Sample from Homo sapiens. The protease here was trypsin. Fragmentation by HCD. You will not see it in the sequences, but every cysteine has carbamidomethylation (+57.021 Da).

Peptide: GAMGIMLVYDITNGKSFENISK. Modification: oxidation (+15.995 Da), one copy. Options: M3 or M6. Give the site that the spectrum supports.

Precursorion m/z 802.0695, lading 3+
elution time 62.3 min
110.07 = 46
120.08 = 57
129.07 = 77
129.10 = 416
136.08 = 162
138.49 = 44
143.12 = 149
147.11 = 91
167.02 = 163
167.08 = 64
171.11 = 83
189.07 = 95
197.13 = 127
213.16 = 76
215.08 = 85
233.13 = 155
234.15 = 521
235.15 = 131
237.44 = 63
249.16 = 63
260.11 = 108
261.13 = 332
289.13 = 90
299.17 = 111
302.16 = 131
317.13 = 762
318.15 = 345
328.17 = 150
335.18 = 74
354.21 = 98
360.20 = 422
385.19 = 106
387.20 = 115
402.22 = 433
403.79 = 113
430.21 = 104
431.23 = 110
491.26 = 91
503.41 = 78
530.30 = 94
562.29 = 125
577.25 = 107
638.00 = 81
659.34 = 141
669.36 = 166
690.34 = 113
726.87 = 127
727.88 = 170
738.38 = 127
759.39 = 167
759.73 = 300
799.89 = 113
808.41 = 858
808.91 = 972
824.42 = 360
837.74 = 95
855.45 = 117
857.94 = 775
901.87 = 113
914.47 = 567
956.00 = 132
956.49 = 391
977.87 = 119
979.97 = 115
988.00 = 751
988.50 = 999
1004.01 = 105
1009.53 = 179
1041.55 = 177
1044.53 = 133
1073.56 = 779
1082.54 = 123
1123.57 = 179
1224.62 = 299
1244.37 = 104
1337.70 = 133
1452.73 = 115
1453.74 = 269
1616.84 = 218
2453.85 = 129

Site = M6; peptide = GAMGIM[Oxidation]LVYDITNGKSFENISK. b4 at 317.13, y17^2 at 988.00 and y18^2 at 1044.53 can be explained by M6 but not by M3.

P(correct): 99%
Annotation:
y1 147.11
y2 234.15
y7 824.42
y9 1009.53
y10 1123.57
y10^2 562.29
y11 1224.62
y12 1337.70
y12^2 669.36
y13 1452.73
y13^2 726.87
y14^2 808.41
y15^2 857.94
y16^2 914.47
y17^2 988.00
y18^2 1044.53
y20^3 759.39
b2 129.07
b3 260.11
b4 317.13
b5 430.21
b6 577.25
b7 690.34
y1-H2O 129.10
y6-H2O^2 360.20
y14-NH3^2 799.89
y17-CH4SO^2 956.00
a4 289.13
a5 402.22
internal GI-CO 143.12
internal GI 171.11
internal MG 189.07
internal LV 213.16
internal IM[Oxidation]-CO 233.13
internal IM[Oxidation] 261.13
internal MGI 302.16
internal GIM[Oxidation] 318.15
internal NGKS 387.20
internal GIM[Oxidation]L 431.23
imm. F 120.08
imm. Y 136.08
y20^3 13C 759.73
y14^2 13C 808.91
y17^2 13C 988.50